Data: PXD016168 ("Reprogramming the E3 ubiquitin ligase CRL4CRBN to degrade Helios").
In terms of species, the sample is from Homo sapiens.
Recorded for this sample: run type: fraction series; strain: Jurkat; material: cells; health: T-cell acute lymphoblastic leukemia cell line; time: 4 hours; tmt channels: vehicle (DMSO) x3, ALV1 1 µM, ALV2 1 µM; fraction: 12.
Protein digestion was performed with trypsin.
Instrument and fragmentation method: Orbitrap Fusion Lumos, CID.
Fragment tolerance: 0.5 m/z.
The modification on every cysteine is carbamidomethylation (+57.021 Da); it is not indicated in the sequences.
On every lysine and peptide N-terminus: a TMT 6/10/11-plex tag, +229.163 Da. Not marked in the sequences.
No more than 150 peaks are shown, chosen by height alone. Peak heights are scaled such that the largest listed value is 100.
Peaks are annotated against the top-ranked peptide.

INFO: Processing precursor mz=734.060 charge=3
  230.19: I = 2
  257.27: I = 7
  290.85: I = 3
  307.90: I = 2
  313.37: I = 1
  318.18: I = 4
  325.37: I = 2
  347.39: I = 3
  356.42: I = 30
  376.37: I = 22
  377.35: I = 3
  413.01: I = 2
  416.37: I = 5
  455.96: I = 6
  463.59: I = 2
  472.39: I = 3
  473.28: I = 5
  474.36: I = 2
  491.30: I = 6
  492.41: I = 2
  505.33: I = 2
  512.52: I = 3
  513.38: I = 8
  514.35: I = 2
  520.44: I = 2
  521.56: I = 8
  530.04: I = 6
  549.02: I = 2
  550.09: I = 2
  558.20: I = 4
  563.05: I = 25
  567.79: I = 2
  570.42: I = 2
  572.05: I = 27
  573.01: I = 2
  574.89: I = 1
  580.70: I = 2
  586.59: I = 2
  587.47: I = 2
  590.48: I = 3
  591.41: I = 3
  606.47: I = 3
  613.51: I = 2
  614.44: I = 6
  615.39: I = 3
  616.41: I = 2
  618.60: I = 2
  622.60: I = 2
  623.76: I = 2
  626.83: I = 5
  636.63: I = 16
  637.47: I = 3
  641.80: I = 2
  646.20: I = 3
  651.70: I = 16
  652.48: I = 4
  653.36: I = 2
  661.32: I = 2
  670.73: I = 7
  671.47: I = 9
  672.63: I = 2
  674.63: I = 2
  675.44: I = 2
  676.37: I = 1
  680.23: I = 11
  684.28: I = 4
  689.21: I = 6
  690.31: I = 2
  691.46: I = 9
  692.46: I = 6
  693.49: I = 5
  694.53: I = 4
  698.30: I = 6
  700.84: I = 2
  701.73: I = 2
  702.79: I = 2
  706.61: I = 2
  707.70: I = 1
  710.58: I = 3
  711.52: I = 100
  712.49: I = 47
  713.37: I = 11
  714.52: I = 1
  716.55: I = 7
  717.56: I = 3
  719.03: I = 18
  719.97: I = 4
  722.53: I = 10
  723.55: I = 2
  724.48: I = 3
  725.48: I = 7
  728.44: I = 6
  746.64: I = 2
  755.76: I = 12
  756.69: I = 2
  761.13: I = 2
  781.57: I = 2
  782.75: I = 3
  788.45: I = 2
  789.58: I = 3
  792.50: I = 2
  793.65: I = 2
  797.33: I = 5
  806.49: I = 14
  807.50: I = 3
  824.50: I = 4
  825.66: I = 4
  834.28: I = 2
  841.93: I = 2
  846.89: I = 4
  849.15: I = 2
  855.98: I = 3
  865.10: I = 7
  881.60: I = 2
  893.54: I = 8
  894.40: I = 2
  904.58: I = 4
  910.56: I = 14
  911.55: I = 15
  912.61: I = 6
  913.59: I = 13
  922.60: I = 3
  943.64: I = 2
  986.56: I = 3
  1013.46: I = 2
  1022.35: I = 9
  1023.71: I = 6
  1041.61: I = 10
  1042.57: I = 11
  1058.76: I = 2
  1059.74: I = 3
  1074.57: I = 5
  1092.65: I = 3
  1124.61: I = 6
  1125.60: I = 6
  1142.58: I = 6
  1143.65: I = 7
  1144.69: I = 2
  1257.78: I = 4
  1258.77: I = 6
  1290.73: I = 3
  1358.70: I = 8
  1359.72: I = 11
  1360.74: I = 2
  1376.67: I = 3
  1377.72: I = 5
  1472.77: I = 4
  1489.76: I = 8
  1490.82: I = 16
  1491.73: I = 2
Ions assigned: y1 +K = 376.37, y2 +H = 513.38, y3 +T = 614.44, y4 +P = 711.52, y4++ = 356.42, y5 +I = 824.50, y6 +S = 911.55, y7 +F = 1058.76, y9 +MT = 1290.73, y10++ +E = 710.58, b1 +W = 416.37, b2 +G = 473.28, b3 +P = 570.42, b5 +PG = 724.48, b6 +G = 781.57, b7 +E = 910.56, b8 +M = 1041.61, b9 +T = 1142.58, b9++ = 572.05, b11 +FS = 1376.67, b12 +I = 1489.76, b9-H2O = 1124.61, b9-H2O++ = 563.05, b10-H2O++ = 636.63, b11-H2O = 1358.70, y1 iso1 = 377.35, y2 iso1 = 514.35, y4 iso1 = 712.49, y6 iso1 = 912.61
Proposed peptide: WGPPGGEMTFSIPTHK - 99%
Modifications: only the fixed ones; Monoisotopic mass: 2199.1552 Da; Matched intensity: 43%; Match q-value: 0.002; Protein: Far upstream element-binding protein 2 (KHSRP, Q92945); Protein positions: 420-435; Peptide ends: one end was not made by the enzyme; Residues whose order the peaks leave open: P4-G5